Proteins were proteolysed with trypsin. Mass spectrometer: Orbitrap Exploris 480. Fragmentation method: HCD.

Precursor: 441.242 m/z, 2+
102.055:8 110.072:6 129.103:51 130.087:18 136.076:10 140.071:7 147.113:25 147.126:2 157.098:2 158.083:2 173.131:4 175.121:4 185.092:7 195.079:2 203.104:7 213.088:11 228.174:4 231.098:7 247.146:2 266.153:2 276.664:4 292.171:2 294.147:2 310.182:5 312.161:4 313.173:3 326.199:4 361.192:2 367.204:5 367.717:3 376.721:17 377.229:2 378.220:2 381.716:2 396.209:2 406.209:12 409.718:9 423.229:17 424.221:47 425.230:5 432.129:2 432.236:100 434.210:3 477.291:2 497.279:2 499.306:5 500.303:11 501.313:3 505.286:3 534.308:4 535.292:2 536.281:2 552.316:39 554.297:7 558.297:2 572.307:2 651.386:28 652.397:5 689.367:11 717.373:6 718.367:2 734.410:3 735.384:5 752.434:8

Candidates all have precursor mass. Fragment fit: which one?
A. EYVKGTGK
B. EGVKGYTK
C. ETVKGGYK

Answer: C, ETVKGGYK.

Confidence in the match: confident
Marked peaks:
- 432.236: precursor-H2O 2+
- 129.103: y1-H2O
- 424.221: y4
- 552.316: y5
- 651.386: y6
- 147.113: y1
- 130.087: y1-NH3
- 376.721: y7 2+
- 406.209: y4-H2O
- 213.088: b2-H2O
- 136.076: immonium Y
- 102.055: a1
- 752.434: y7
- 203.104: a2
- 554.297: b6-H2O
- 231.098: b2
- 310.182: y2
- 367.204: y3
- 276.664: y5 2+
- 326.199: y6 2+
- 312.161: b3-H2O
- 228.174: int VK
- 367.717: y7-H2O 2+
- 497.279: b5-H2O
- 572.307: b6
- 535.292: y5-NH3